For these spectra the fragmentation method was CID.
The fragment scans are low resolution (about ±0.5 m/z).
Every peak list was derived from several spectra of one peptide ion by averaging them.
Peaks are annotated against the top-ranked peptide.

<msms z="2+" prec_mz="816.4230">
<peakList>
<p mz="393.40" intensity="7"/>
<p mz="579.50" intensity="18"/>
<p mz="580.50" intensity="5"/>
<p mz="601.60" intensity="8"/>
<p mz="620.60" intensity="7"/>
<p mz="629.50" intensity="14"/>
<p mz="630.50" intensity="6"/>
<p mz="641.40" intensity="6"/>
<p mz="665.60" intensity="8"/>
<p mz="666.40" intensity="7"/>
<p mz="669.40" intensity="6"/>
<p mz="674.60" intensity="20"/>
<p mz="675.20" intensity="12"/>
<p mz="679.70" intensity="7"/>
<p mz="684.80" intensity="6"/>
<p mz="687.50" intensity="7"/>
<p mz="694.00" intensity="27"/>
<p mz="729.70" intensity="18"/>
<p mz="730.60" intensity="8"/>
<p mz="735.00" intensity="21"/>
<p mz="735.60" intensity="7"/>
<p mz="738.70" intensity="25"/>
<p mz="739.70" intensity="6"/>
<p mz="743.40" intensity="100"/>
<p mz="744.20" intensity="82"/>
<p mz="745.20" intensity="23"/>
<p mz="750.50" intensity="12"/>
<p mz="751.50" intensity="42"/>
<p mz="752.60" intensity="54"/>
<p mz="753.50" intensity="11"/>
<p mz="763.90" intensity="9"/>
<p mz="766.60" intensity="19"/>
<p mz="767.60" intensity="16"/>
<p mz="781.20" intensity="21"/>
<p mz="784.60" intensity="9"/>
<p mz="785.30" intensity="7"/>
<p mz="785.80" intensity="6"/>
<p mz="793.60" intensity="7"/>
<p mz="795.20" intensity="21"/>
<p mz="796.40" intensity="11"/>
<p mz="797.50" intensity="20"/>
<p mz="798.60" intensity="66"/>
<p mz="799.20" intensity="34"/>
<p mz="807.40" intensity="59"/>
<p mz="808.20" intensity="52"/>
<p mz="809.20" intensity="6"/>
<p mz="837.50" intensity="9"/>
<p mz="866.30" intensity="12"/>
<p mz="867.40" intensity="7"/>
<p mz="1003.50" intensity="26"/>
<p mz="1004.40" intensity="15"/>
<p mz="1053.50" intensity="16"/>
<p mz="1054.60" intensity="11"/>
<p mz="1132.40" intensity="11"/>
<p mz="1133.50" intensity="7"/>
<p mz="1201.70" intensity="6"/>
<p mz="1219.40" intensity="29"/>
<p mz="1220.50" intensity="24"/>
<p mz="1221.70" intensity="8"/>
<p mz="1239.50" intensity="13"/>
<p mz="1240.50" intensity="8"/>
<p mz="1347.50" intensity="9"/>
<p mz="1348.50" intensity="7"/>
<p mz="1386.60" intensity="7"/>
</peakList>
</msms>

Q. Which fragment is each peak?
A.
393.40 → y3 +FVK
579.50 → y5 +GE
795.20 → y7 +SE
866.30 → y8 +A
1003.50 → y9 +H
1132.40 → y10 +E
1219.40 → y11 +S
1347.50 → y12 +K
674.60 → y12++
738.70 → y13++ +K
629.50 → b6
766.60 → b7 +H
837.50 → b8 +A
1053.50 → b10 +SE
1239.50 → b12 +GE
1386.60 → b13 +F
694.00 → b13++
743.40 → b14++ +V
1201.70 → y11-H2O
807.40 → prec-H2O++
580.50 → y5 13C
630.50 → b6 13C
867.40 → y8 13C
1004.40 → y9 13C
1054.60 → b10 13C
1133.50 → y10 13C
1220.50 → y11 13C
1240.50 → b12 13C
1348.50 → y12 13C

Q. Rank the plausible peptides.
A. VGKKSEHASEGEFVK (99%)

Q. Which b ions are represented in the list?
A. b6, b7, b8, b10, b12, b13 and b14.

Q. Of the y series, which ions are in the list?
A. y3, y5, y7, y8, y9, y10, y11, y12 and y13.